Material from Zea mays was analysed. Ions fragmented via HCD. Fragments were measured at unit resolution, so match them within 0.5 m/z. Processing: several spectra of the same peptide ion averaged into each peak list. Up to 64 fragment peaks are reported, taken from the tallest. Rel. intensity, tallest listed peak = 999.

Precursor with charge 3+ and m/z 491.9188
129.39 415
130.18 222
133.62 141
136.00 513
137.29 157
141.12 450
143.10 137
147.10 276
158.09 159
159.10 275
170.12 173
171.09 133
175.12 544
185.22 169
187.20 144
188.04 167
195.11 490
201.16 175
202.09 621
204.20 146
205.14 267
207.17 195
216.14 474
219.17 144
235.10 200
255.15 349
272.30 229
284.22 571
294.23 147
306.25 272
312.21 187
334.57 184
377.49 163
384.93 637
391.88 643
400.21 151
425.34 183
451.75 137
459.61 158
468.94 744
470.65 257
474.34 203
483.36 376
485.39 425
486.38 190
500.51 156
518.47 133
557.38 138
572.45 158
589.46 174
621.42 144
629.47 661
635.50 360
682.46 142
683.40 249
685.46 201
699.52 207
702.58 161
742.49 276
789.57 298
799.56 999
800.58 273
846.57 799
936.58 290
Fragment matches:
  175.12 y1 +R
  312.21 y2 +H
  425.34 y3 +I
  572.45 y4 +F
  629.47 y5 +G
  742.49 y6 +L
  799.56 y7 +G
  936.58 y8 +H
  468.94 y8++
  518.47 y9++ +V
  635.50 y11++ +AY
  205.14 b2 +GM[Oxidation]
  451.75 b9++
  158.09 y1-NH3
  294.23 y2-H2O
  136.00 imm(Y)
  800.58 y7 isotope
ID: GM[Oxidation]AYVHGLGFIHR - 0.99
Mods: oxidation on M2 | Explained intensity: 32% | Residues the ladder does not order: G1-M2, A3-Y4